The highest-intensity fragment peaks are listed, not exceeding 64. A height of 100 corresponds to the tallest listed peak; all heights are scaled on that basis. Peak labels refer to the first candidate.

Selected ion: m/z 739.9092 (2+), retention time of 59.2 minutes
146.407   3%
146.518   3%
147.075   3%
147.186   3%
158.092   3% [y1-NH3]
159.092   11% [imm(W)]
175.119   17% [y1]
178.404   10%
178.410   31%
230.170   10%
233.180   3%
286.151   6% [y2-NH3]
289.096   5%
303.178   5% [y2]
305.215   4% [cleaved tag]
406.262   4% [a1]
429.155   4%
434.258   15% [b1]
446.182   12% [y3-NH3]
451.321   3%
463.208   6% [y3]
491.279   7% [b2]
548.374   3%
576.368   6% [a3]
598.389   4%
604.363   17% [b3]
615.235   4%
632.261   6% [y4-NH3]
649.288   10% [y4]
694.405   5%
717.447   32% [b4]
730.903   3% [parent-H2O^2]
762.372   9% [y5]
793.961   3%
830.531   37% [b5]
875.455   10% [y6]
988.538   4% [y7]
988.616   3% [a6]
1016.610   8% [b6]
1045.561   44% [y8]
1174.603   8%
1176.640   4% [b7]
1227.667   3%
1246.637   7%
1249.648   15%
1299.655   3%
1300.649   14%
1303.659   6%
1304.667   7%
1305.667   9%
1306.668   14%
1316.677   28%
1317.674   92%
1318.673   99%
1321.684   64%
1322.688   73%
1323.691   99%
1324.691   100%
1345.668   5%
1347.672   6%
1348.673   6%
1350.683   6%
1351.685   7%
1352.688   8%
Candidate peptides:
1) (tmtpro)-EGLLLWC(cam)QR, confident
Molecular formula: C60[13C]7H108N16[15N]2O17S
Monoisotopic mass: 1477.8036 Da
Mass error: +0.2 ppm
Share of listed intensity explained: 27%
Cleavages seen: 8 of 8
Stretches of unproven order: none

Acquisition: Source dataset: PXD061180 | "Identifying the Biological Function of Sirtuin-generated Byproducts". Taxon: Homo sapiens. Sample details: strain: HCT116; material: cell lysate; extract: soluble fraction after 48-58 °C heat gradient; multiplexed treatments: water control, O-acetyl-ADP-ribose, ADP-ribose, nicotinamide, NAD, AMP (1 mM each). The protein sample was treated with trypsin for digestion. Peptides were fragmented with HCD and the spectra were recorded on Orbitrap Fusion Lumos.